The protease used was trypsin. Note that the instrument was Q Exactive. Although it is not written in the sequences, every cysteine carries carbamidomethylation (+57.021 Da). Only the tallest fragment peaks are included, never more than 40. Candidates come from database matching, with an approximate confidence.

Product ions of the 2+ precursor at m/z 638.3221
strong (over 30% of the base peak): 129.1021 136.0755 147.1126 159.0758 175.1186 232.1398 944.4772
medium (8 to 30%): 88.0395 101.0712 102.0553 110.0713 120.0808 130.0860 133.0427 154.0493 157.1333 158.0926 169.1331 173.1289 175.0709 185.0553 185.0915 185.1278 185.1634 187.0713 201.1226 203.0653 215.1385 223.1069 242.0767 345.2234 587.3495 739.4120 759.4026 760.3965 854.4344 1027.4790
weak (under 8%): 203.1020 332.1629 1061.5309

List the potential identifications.
LAM(ox)GQGDIELGR
Match confidence: 99%

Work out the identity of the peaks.
D immonium 88.04
Q immonium 101.07
E immonium 102.06
a2 157.13
y1-NH3 158.09
y1 175.12
b2 185.13
y2 232.14
b3 332.16
y3 345.22
y5 587.35
y7 759.40
y9 944.48
b10-NH3 1027.48

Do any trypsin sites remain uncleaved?
There are none.